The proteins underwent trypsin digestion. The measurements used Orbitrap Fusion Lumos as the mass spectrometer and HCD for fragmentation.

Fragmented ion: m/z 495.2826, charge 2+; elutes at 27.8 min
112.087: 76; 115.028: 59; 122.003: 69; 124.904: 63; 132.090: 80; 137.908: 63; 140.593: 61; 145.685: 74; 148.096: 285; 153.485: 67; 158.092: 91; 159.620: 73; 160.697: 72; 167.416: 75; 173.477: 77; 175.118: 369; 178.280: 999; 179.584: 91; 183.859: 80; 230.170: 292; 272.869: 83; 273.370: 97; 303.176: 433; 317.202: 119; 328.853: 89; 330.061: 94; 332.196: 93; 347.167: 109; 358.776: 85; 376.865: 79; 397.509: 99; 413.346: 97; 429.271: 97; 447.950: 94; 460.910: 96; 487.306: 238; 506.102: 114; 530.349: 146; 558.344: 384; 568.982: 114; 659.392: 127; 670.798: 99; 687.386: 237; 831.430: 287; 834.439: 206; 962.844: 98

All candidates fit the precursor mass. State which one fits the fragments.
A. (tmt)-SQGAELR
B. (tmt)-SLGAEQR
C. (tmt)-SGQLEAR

Option B: (tmt)-SLGAEQR. Matching b and y ions: 2 for A, 6 for B and 2 for C.

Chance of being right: 0.95
Ions assigned: 112.087 [imm. R-NH3] | 158.092 [y(1)-NH3+] | 175.118 [y(1)+] | 230.170 [tag ion] | 303.176 [y(2)+] | 317.202 [b(1)+] | 487.306 [b(3)+] | 530.349 [a(4)+] | 558.344 [b(4)+] | 659.392 [a(5)+] | 687.386 [b(5)+]